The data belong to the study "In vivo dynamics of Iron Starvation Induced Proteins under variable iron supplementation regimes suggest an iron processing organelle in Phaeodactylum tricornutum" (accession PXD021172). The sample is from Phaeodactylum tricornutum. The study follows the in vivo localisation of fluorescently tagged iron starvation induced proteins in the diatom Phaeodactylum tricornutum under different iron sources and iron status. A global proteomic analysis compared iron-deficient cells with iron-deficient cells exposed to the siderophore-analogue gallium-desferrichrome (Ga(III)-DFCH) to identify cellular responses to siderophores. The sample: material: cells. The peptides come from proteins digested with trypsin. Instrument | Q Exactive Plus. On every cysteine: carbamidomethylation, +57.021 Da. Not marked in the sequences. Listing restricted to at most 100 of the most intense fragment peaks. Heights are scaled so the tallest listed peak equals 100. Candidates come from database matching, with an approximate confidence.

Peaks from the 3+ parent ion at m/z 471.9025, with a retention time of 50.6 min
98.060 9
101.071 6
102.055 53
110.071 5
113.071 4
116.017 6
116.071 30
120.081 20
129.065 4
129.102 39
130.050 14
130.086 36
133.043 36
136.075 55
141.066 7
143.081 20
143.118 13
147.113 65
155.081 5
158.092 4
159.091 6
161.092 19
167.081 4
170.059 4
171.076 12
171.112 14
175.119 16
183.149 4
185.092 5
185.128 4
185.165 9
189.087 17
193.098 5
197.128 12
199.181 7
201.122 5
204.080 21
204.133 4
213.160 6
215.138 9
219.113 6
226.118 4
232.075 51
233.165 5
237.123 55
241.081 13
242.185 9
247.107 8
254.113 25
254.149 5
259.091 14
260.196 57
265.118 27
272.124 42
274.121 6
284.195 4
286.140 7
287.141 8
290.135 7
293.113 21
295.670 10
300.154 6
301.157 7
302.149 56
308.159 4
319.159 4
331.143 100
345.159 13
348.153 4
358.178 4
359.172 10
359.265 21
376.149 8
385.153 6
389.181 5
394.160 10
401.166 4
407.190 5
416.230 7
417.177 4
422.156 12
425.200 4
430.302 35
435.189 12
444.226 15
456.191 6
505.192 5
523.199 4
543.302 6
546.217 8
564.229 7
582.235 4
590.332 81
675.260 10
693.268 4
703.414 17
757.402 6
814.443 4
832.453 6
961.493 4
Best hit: STTYEEICAVIK
How sure: 99%
Modified residues: only the fixed ones; Theoretical neutral mass: 1412.6857 Da; Bonds covered: 10 of 11; Measured neutral mass: 1412.686 Da; Residues whose order the peaks leave open: S1-T2
Matched peaks:
E immonium: 102.055
y1-H2O: 129.102
y1-NH3: 130.086
C(cam) immonium: 133.043
Y immonium: 136.075
y1: 147.113
a2: 161.092
b2-H2O: 171.076
b2: 189.087
y2-H2O: 242.185
y2: 260.196
b3-H2O: 272.124
AVI internal: 284.195
b3: 290.135
y5++: 295.670
CAV internal: 331.143
ICA internal: 345.159
y3: 359.265
TYE-H2O internal: 376.149
TYE internal: 394.160
YEE internal: 422.156
y4: 430.302
b4-H2O: 435.189
ICAV internal: 444.226
TYEE internal: 523.199
b5-H2O: 564.229
b5: 582.235
y5: 590.332
b6-H2O: 693.268
y6: 703.414
y7-H2O: 814.443
y7: 832.453
y8: 961.493